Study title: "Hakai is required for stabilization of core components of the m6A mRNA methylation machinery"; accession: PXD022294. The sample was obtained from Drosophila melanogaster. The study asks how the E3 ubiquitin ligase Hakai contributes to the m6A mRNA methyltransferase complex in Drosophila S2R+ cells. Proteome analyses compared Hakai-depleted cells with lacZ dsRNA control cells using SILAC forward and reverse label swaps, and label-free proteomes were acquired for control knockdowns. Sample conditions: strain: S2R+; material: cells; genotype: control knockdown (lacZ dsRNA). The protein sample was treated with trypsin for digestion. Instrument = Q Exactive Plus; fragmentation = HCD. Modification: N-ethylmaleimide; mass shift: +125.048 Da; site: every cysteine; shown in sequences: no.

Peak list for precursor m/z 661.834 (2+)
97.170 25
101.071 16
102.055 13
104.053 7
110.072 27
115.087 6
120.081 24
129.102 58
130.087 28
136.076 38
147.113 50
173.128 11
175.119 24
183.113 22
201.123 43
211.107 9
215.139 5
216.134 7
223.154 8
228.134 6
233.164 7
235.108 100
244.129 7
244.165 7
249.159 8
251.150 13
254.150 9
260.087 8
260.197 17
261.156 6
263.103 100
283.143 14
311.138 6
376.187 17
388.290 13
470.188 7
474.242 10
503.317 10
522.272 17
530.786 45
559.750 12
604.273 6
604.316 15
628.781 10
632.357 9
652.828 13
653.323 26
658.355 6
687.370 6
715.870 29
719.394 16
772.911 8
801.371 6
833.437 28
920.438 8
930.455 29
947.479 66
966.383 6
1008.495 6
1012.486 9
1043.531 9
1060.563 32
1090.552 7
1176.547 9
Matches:
  DFLNNSEDKLK - 0.99
Mods: none | Chemical formula: C57H91N15O21 | Intensity explained: 64% | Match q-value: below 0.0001 | Neutral mass: 1321.653 Da
Identified fragments: imm E at 102.055, imm F at 120.081, y1-H2O at 129.102, y1-NH3 at 130.087, y1 at 147.113, internal-DK-CO at 216.134, internal-LN at 228.134, a2 at 235.108, internal-DK at 244.129, y2 at 260.197, b2 at 263.103, b3 at 376.187, y3 at 388.290, y8²⁺ at 474.242, y4 at 503.317, y9-NH3²⁺ at 522.272, y9²⁺ at 530.786, b5 at 604.273, y10²⁺ at 604.316, y5 at 632.357, p-H2O²⁺ at 652.828, p-NH3²⁺ at 653.323, y6 at 719.394, y7 at 833.437, y8-NH3 at 930.455, y8 at 947.479, y9-NH3 at 1043.531, y9 at 1060.563, b10 at 1176.547